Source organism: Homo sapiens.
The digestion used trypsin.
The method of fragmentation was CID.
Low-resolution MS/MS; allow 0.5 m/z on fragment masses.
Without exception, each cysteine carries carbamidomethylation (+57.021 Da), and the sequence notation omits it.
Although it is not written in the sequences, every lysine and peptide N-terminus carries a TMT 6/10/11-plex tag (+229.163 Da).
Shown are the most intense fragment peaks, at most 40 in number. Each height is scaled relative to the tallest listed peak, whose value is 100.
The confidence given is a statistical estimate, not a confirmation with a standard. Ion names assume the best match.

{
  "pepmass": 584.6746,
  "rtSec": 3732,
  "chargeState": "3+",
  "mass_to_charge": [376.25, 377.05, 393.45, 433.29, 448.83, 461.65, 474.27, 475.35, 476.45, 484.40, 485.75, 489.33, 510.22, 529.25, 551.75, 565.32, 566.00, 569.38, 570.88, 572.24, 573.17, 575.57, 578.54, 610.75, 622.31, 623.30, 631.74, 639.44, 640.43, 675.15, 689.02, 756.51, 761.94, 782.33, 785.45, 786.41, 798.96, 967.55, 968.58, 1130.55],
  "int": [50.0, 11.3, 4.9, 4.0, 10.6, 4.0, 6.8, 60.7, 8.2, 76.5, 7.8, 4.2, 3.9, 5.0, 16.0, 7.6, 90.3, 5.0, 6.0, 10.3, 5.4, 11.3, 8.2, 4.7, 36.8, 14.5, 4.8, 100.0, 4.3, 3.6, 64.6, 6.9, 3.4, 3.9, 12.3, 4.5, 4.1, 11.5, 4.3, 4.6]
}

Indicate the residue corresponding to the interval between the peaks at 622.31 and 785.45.
Observed difference: 163.14. Matching residue: tyrosine (Y). Residue mass: 163.06.

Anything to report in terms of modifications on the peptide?
The answer is no.

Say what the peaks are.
{"b10(2+)": 639.44, "b9(2+)": 566.00, "b8(2+)": 484.40, "b11(2+)": 689.02, "y2": 475.35, "y1": 376.25, "y3": 622.31, "y3 13C": 623.30, "y4": 785.45, "b8": 967.55, "b7(2+)": 448.83, "b4": 572.24, "y2 13C": 476.45, "y6(2+)": 485.75, "y4(2+)": 393.45, "b9": 1130.55, "y4 13C": 786.41, "b8 13C": 968.58, "b6": 782.33}

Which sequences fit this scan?
DGGLPINAYFVK [very strong]